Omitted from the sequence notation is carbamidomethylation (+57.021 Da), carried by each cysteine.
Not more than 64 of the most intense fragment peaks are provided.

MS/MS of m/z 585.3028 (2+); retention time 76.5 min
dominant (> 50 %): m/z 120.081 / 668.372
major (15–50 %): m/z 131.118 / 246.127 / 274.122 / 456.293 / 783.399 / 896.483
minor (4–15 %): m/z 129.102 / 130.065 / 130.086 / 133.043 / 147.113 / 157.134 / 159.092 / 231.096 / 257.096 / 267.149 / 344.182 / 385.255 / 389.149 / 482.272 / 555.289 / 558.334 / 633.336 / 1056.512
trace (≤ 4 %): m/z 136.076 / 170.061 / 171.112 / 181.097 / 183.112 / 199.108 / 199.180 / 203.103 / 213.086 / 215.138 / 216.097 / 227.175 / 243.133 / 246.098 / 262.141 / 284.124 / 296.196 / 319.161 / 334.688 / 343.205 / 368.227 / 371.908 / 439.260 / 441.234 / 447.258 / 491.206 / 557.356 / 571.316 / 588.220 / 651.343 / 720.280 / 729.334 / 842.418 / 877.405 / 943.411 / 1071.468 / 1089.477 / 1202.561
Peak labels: 133.043 -> immonium C(cam); 213.086 -> int DP; 246.127 -> a2; 274.122 -> b2; 284.124 -> int PDA; 334.688 -> y6^2; 368.227 -> y3-17; 385.255 -> y3; 389.149 -> int CLD; 456.293 -> y4; 571.316 -> y5; 651.343 -> y6-17; 668.372 -> y6; 783.399 -> y7; 896.483 -> y8; 1056.512 -> y9
Possible sequences:
- ICLDPDAPRI (0.99)
Modifications: only the fixed ones | Chemical formula: C50H84N14O16S | Calculated monoisotopic mass: 1168.5910 Da | Error: +0.0 ppm | Share of listed intensity explained: 53% | Backbone bonds with an ion: 7 of 9 | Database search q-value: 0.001 | Taxon: Homo sapiens | Stretches of unproven order: P8-I10

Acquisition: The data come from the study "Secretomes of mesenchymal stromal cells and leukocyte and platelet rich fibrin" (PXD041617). Taxon: Homo sapiens. Experimental condition: material: L-PRF conditioned medium; extract: conditioned medium, 3 kDa ultrafiltration. The proteins had been digested by trypsin. Instrument: LTQ Orbitrap Elite; fragmentation: HCD.